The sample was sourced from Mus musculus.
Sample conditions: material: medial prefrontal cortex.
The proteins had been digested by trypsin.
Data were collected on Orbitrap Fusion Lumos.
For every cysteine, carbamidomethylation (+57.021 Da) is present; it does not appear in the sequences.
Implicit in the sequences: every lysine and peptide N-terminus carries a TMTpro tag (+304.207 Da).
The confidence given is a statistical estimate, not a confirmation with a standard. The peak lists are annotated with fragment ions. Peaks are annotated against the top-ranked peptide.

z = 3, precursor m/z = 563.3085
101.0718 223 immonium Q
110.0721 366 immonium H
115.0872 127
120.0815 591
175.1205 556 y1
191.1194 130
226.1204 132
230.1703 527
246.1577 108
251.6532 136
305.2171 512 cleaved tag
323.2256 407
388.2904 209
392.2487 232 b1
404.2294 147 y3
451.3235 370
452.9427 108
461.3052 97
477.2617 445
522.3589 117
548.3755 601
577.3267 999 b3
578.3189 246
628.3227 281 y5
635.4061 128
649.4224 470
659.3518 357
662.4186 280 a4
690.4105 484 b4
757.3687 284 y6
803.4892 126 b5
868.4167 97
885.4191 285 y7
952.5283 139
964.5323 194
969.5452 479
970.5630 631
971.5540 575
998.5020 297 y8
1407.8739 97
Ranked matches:
* SQGIIQESHTQR (very strong, 99%)
PTMs: only the fixed ones
Calculated monoisotopic mass: 1686.8974 Da
Precursor error: +3.7 ppm
Matched intensity: 40%
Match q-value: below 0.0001
Protein match: Nesprin-1 (Syne1, Q6ZWR6)
Protein's organism: Mus musculus